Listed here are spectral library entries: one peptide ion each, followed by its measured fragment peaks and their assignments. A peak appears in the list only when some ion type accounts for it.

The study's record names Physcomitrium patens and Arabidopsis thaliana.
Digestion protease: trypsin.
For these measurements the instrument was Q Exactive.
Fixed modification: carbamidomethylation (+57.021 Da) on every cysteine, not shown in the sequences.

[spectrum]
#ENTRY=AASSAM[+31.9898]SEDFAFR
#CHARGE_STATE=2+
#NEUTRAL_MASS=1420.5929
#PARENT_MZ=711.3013
peak_mz, Rel. Int., ion
115.09, 55, a2
131.08, 14, int AS-CO
143.08, 96, b2
147.08, 25, int SS-CO
157.06, 22, int SS-H2O
159.08, 25, int AS
175.07, 15, int SS
175.12, 25, y1
212.10, 22, b3-H2O
228.10, 42, int ASS-H2O
230.11, 29, b3
235.07, 32, int AM[+31.9898]
246.11, 10, int ASS
299.13, 32, b4-H2O
322.11, 16, int SAM[+31.9898]
322.19, 28, y2
393.22, 32, y3
540.29, 47, y4
655.32, 41, y5
784.36, 45, y6
871.39, 97, y7
1034.43, 100, y8
1105.46, 62, y9
1192.49, 48, y10
Estimated confidence: probable, 90%